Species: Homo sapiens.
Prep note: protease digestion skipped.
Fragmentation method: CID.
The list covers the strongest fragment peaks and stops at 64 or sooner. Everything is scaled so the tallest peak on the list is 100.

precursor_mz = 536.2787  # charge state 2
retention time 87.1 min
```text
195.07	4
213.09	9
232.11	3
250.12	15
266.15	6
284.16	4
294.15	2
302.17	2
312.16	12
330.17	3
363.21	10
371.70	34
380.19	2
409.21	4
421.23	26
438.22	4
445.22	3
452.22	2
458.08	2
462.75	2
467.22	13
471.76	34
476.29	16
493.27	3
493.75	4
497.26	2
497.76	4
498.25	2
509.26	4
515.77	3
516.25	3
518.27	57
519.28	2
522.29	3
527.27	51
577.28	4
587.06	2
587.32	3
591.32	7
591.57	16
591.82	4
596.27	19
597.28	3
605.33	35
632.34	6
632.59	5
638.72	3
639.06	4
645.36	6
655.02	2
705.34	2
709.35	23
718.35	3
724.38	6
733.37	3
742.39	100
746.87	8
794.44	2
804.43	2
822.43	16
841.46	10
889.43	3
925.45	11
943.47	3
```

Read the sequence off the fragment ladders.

At charge 2+, a precursor m/z of 536.2787 gives a neutral mass of 1070.543 Da.

y ions in order from the C-terminus, measured from water plus a proton (19.018):
y2 250.12: +231.10 = tentatively C + K, order unknown
y3 363.21: +113.09 = L/I
y4 476.29: +113.08 = L/I
y5 605.33: +129.04 = E
y6 742.39: +137.06 = H
y7 841.46: +99.07 = V
From the last y ion to the whole peptide (MH+): 230.09 = tentatively E + T, or M + V, order unknown

b ions: N-terminus first, starting mass one proton (1.007):
b? 330.17: +329.16 = a gap (residues unknown)
b? 467.22: +137.05 = H
b? 596.27: +129.05 = E
b? 709.35: +113.08 = L/I
b? 822.43: +113.08 = L/I
b? 925.45: +103.02 = C
What remains between the final b ion and the whole peptide (MH+, less water)? 128.09 = K

Reading, N- to C-terminus: [230.09 Da]VHELLCK (unresolved stretches are given as masses). Each L may be isoleucine.

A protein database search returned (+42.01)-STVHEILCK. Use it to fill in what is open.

230.09: (+42.01)-ST, 230.090 by calculation
Total: 1070.543 Da calculated, 1070.543 Da from the precursor.

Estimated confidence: high, 99%
Fragment assignments:
250.12 → y2+
363.21 → y3+
476.29 → y4+
605.33 → y5+
742.39 → y6+
371.70 → y6++
841.46 → y7+
421.23 → y7++
471.76 → y8++
330.17 → b3+
467.22 → b4+
596.27 → b5+
709.35 → b6+
822.43 → b7+
925.45 → b8+
232.11 → y2-H2O+
587.32 → y5-H2O+
724.38 → y6-H2O+
462.75 → y8-H2O++
213.09 → b2-H2O+
312.16 → b3-H2O+
804.43 → b7-H2O+
302.17 → a3+
794.44 → a7+
527.27 → parent-H2O++
380.19 → int HEI